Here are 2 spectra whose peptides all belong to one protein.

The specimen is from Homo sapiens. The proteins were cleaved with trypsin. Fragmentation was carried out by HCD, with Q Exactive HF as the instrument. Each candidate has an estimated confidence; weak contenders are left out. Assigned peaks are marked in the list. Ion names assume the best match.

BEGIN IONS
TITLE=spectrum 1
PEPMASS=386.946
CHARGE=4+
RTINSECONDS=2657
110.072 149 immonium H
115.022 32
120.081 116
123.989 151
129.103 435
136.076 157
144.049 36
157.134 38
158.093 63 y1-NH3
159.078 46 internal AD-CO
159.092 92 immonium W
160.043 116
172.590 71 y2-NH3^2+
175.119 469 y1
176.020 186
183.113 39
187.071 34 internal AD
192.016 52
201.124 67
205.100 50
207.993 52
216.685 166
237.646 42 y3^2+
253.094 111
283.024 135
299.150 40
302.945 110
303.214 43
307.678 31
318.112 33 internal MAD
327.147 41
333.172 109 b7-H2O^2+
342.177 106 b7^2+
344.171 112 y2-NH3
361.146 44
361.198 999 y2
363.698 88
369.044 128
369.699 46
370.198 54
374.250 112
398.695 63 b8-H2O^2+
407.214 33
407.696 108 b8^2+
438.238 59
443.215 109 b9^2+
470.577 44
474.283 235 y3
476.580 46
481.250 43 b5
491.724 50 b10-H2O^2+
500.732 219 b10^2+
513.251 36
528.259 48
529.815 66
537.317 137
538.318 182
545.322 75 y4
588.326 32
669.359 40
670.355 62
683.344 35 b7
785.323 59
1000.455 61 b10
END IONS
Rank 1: SKGAHTTMADALWR, probability 0.99

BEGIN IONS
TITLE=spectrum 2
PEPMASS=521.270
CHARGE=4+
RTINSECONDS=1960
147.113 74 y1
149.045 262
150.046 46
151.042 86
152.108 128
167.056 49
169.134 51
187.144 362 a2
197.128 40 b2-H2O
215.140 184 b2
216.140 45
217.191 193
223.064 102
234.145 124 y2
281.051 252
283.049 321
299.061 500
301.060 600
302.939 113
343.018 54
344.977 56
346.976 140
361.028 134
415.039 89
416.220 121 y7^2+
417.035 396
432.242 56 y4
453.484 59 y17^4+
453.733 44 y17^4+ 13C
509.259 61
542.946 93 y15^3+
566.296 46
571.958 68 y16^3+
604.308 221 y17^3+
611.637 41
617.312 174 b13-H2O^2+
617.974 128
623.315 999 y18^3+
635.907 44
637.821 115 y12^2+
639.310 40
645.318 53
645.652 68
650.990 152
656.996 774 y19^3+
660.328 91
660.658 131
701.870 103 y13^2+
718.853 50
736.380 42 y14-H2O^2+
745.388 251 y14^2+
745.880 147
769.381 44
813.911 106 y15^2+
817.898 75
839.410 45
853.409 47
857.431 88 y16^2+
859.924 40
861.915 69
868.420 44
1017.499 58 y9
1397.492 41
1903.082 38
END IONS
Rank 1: LTGPSHSKGSLGEERNPTSK, probability 0.99

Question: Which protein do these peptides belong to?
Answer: Protein polybromo-1 (PBRM1, Q86U86).